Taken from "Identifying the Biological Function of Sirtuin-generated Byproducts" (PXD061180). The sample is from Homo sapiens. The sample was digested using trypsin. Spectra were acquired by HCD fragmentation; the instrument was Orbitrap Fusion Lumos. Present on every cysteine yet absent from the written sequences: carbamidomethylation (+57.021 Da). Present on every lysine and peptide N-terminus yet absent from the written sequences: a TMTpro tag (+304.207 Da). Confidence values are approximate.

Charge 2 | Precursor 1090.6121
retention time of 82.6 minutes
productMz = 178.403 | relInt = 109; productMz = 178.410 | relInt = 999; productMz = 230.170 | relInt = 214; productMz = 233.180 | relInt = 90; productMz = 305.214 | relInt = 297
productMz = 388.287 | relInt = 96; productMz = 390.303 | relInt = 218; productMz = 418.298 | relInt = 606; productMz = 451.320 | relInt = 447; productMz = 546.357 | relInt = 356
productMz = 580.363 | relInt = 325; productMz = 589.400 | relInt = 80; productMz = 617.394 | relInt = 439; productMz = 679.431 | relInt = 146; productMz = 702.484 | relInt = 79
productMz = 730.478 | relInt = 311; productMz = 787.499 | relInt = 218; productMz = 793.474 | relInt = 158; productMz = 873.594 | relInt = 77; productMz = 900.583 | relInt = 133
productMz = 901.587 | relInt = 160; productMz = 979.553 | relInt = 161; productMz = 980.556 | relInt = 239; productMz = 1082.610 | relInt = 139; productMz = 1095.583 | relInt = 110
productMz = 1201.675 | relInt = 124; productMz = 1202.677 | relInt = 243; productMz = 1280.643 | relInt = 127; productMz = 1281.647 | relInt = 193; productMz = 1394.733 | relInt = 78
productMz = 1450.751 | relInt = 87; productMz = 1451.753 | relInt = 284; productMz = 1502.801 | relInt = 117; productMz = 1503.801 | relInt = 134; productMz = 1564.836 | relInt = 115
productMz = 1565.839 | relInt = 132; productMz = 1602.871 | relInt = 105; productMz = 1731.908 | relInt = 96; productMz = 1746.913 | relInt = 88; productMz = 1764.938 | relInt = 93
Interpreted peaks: 451.32 (y(1) +K), 580.36 (y(2) +E), 679.43 (y(3) +V), 793.47 (y(4) +N), 979.55 (y(5) +W), 1280.64 (y(8) +GED), 1450.75 (y(10) +GL), 418.30 (b(1) +I), 546.36 (b(2) +Q), 617.39 (b(3) +A), 730.48 (b(4) +L), 787.50 (b(5) +G), 900.58 (b(6) +L), 1201.68 (b(9) +GED), 390.30 (a(1)), 589.40 (a(3)), 702.48 (a(4)), 305.21 (tag ion), 1281.65 (y(8) isotope)
ID: IQALGLGEDWNVEK, confident, 99%
Formula: C86[13C]14H160N20[15N]4O29; Explained intensity: 55%; Cleavages seen: 11 of 13; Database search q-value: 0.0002; Protein: Procollagen-lysine,2-oxoglutarate 5-dioxygenase 1 (PLOD1, Q02809); Residues: 55-68; Protein's organism: Homo sapiens